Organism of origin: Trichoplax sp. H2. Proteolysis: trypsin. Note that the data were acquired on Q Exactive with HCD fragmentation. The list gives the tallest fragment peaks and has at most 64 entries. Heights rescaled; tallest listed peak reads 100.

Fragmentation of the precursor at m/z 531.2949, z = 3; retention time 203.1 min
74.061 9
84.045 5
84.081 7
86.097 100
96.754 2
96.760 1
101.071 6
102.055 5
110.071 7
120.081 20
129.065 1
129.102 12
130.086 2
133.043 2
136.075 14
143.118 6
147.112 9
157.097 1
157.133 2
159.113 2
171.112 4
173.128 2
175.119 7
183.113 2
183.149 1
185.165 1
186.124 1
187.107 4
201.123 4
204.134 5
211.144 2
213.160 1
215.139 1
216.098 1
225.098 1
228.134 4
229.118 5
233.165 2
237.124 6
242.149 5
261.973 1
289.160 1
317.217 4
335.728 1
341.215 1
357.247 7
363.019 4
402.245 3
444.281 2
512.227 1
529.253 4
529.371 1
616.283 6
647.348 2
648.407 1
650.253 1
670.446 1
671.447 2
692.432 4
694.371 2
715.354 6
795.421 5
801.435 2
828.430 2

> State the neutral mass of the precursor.
Neutral mass: 1590.863 Da; formula: (m/z − 1.00728) × 3.

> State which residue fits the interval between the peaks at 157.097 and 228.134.
That is a gap of 71.037, so it matches alanine (A) (residue mass 71.037).

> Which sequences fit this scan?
{"VGAINTAGITYSSPLK": 0.99}

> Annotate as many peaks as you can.
* 74.061 = y1^2
* 84.081 = imm. K-17
* 86.097 = imm. L/I
* 129.102 = a2
* 130.086 = y1-17
* 136.075 = imm. Y
* 143.118 = internal-GI-28
* 147.112 = y1
* 157.097 = b2
* 171.112 = internal-GI
* 183.149 = internal-PL-28
* 211.144 = internal-PL
* 215.139 = internal-IT
* 216.098 = internal-NT
* 228.134 = b3
* 341.215 = b4
* 357.247 = y3
* 444.281 = y4
* 694.371 = y6
* 795.421 = y7
Likely also present: AGLQYLVIGK/2 at m/z 531.32, with b2 129.065, y2 204.134, b3 242.149, y3 317.217, y5 529.371, y6 692.432